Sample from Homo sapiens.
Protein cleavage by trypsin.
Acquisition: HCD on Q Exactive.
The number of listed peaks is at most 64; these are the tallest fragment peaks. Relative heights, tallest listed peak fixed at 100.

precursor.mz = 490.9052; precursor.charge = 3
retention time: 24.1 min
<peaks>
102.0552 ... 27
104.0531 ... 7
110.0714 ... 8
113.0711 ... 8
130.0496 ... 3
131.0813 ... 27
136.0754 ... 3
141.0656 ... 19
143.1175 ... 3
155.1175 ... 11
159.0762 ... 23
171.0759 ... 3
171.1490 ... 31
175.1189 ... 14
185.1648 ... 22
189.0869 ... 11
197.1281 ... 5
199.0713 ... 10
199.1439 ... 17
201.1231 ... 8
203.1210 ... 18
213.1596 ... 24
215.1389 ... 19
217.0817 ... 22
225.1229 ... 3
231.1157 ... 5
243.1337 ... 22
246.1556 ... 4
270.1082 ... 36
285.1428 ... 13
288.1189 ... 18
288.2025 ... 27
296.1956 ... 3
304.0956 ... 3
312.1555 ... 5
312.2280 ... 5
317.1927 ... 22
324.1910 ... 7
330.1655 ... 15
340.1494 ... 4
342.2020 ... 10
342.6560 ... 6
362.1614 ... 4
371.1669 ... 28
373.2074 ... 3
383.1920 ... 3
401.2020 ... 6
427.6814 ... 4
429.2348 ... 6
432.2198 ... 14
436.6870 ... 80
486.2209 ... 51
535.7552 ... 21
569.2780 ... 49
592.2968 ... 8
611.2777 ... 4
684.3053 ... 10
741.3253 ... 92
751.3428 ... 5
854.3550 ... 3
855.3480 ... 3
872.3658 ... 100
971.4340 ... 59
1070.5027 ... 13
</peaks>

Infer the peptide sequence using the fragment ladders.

Precursor m/z 490.9052 at 3+ works out to 1469.694 Da neutral mass.

For the y series, read from the C-terminus and start from water plus a proton (19.018):
y1 175.1189: +156.1011 = R
y2 246.1556: +71.0367 = A
y3 317.1927: +71.0371 = A
y4 432.2198: +115.0271 = D
y5 569.2780: +137.0582 = H
y6 684.3053: +115.0273 = D
y7 741.3253: +57.0200 = G
y8 872.3658: +131.0405 = M
y9 971.4340: +99.0682 = V
y10 1070.5027: +99.0687 = V
Step from the final y ion to the whole peptide (MH+): 400.20 = a stretch that the mass alone does not identify

The b series is read from the N-terminus and starts from a proton (1.007):
b2 159.0762: +158.0689 = possibly A + S, or G + T (order not shown)
b3 288.1189: +129.0427 = E
b4 401.2020: +113.0831 = L/I

Sequence with mass gaps: [158.0689]ELVVMGDHDAAR. Each L may be isoleucine.

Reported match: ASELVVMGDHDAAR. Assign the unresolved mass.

- AS: calculated 158.069, observed 158.0689
Total: 1469.693 Da calculated, 1469.694 Da from the precursor.

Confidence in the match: very strong, 99%
Peak annotations: 102.0552: imm. E, 104.0531: imm. M, 110.0714: imm. H, 131.0813: a2, 141.0656: b2-H2O, 159.0762: b2, 171.1490: internal VV-CO, 175.1189: y1, 185.1648: internal LV-CO, 189.0869: internal SE-CO, 199.0713: internal SE-H2O, 199.1439: internal VV, 203.1210: internal VM-CO, 213.1596: internal LV, 215.1389: internal EL-CO, 217.0817: internal SE, 225.1229: internal EL-H2O, 231.1157: internal VM, 243.1337: internal EL, 246.1556: y2, 270.1082: b3-H2O, 285.1428: y5 2+, 288.1189: b3, 304.0956: internal MGD, 312.1555: internal SEL-H2O, 312.2280: internal LVV, 317.1927: y3, 324.1910: internal ELV-H2O, 330.1655: internal SEL, 342.2020: internal ELV, 342.6560: y6 2+, 362.1614: y7-H2O 2+, 371.1669: y7 2+, 373.2074: a4, 383.1920: b4-H2O, 401.2020: b4, 427.6814: y8-H2O 2+, 429.2348: internal SELV, 432.2198: y4, 436.6870: y8 2+, 486.2209: y9 2+, 535.7552: y10 2+, 569.2780: y5, 592.2968: y11 2+, 684.3053: y6, 741.3253: y7, 854.3550: y8-H2O, 855.3480: y8-NH3, 872.3658: y8, 971.4340: y9, 1070.5027: y10